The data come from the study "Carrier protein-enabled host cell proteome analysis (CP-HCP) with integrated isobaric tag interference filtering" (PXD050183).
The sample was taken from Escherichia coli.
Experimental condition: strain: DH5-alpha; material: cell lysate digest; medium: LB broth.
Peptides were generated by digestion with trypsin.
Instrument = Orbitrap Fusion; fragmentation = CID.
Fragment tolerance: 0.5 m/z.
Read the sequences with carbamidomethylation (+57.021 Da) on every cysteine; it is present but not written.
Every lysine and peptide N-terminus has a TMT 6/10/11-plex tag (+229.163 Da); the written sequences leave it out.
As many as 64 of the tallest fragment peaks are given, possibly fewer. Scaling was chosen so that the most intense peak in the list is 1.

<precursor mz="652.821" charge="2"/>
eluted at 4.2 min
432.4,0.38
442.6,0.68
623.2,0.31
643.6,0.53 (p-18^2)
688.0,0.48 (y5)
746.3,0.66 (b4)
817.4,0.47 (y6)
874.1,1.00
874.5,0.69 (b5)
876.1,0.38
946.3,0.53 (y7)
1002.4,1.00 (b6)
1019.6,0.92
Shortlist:
* EEEEQQQR (0.99)
PTMs: only the fixed ones; Elemental formula: C49[13C]4H86N15[15N]O22; Matched intensity: 54%; Backbone bonds with an ion: 6 of 7; Protein match: DNA-binding protein StpA (stpA, P0ACG2); Protein's organism: Escherichia coli; Observed mass: 1303.627 Da; Order not fixed by the main ion series: Q7-R8